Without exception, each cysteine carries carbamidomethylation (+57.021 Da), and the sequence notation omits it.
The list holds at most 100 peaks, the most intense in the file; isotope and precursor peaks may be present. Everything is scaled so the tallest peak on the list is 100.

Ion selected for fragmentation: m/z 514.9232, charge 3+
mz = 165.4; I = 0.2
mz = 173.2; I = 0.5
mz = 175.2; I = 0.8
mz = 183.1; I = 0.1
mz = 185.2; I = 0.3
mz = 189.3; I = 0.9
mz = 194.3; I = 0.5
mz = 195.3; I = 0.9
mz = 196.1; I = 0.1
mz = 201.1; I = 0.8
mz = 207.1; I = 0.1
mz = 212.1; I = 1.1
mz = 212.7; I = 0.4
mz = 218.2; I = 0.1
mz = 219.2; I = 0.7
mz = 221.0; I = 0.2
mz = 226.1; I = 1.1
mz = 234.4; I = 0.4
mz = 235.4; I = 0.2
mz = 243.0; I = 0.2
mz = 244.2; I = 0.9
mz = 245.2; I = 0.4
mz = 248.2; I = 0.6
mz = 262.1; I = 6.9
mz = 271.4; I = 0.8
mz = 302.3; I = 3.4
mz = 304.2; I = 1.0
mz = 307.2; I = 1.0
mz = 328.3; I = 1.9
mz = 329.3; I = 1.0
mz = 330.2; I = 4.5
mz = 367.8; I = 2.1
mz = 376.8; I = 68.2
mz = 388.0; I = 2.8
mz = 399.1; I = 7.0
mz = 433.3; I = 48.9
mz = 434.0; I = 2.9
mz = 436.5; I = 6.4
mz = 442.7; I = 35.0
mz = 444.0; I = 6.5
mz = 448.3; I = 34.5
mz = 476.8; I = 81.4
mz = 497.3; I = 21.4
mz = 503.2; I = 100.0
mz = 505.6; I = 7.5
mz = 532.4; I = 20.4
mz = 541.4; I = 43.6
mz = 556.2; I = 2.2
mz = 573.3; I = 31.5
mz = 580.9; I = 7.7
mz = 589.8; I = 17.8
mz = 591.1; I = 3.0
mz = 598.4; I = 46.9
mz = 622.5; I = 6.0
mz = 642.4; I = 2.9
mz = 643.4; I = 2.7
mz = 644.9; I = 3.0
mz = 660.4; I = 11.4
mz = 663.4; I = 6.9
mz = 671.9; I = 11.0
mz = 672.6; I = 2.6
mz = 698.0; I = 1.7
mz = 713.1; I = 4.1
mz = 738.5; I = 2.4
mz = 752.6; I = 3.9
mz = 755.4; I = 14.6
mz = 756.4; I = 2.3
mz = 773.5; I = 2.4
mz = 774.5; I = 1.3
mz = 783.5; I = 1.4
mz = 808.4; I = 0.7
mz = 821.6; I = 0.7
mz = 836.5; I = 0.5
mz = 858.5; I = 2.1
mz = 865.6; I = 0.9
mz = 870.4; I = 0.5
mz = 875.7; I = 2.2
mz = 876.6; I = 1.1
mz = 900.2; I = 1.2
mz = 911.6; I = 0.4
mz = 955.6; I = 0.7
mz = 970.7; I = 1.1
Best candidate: EAFNESIPHTIER (uncertain); else EAFNESIPHTLER (uncertain)
I/L variants: identical fragment masses.
Assigned peaks (first sequence): 330.2 b3-H2O, 367.8 y6-H2O(2+), 376.8 y6(2+), 433.3 y7(2+), 448.3 y11(3+), 476.8 y8(2+), 532.4 y9-H2O(2+), 541.4 y9(2+), 573.3 b5-H2O, 598.4 y10(2+), 660.4 b6-H2O, 671.9 y11(2+)

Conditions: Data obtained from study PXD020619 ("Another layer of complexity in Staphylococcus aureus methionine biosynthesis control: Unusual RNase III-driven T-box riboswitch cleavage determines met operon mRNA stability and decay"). The sample originates from Staphylococcus aureus subsp. aureus str. Newman. Recorded for this sample: strain: Newman; material: cells; medium: chemically defined medium without methionine; treatment: methionine addition after methionine deprivation; dose: 10 mM methionine. Digestion enzyme: trypsin. MS2 resolution: low (0.5 m/z tolerance).